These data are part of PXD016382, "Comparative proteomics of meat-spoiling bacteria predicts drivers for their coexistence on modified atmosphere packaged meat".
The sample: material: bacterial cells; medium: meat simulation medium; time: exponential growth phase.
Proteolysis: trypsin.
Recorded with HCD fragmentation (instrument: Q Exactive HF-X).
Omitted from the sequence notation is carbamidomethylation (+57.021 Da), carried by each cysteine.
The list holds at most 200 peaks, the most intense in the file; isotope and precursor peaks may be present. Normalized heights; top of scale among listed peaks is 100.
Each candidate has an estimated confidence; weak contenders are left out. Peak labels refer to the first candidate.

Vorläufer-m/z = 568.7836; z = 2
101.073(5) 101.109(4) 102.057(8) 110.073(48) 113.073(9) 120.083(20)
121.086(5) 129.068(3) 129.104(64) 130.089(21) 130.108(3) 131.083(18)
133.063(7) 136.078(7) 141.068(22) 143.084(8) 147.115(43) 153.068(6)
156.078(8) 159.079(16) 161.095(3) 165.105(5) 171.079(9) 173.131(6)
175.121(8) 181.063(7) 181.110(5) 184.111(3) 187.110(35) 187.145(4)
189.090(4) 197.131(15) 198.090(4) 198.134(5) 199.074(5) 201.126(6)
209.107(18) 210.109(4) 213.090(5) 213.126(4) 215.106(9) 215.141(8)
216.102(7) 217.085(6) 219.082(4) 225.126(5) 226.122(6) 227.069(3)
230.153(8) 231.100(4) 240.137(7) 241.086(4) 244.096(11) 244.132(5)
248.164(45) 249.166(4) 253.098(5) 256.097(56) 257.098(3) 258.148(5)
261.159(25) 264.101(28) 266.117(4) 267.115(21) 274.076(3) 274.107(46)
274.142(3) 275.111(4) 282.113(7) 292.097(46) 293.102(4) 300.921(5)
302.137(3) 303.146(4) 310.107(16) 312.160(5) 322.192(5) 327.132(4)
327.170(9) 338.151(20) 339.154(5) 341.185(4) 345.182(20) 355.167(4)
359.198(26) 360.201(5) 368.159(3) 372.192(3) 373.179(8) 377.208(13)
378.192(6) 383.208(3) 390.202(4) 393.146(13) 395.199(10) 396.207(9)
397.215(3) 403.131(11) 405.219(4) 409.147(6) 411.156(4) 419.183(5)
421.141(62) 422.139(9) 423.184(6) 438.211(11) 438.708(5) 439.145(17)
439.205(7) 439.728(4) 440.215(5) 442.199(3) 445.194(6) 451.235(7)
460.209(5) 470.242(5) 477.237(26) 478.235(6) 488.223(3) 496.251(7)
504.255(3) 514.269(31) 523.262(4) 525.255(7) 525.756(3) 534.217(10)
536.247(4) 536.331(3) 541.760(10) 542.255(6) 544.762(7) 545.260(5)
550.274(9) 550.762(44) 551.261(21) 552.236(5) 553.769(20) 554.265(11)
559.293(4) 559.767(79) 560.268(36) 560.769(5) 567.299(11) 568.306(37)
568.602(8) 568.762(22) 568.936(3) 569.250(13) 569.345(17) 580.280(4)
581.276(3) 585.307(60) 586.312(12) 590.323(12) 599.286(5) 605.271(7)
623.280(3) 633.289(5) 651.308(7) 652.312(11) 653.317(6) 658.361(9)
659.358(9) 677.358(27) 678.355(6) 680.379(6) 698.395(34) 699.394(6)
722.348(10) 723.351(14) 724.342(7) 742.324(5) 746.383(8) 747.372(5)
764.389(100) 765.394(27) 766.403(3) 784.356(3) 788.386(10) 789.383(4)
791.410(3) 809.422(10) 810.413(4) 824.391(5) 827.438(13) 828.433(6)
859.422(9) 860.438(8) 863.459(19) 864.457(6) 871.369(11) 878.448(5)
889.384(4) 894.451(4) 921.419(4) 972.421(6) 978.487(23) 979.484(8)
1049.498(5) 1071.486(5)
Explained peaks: [(147.115, "y1"), (261.159, "y2"), (390.202, "y3"), (477.237, "y4"), (590.323, "y5"), (677.358, "y6"), (764.389, "y7"), (863.459, "y8"), (978.487, "y9"), (159.079, "b2"), (274.107, "b3"), (373.179, "b4"), (460.209, "b5"), (129.104, "y1-H2O"), (130.089, "y1-NH3"), (244.132, "y2-NH3"), (372.192, "y3-H2O"), (746.383, "y7-H2O"), (141.068, "b2-H2O"), (256.097, "b3-H2O"), (355.167, "b4-H2O"), (442.199, "b5-H2O"), (131.083, "a2"), (345.182, "a4"), (274.142, "VSS internal"), (302.137, "DVS internal"), (101.109, "imm. K"), (102.057, "imm. E"), (130.108, "y1-H2O isotope"), (257.098, "b3-H2O isotope"), (275.111, "b3 isotope"), (678.355, "y6 isotope"), (765.394, "y7 isotope"), (766.403, "y7 2nd isotope"), (864.457, "y8 isotope"), (979.484, "y9 isotope")]
Sequence: GTDVSSLSENK
Confidence in the match: 0.99
Formula: C45H77N13O21 | Calculated monoisotopic mass: 1135.5357 Da | Explained intensity: 28% | Bond coverage: 9 of 10 | Measured neutral mass: 1135.553 Da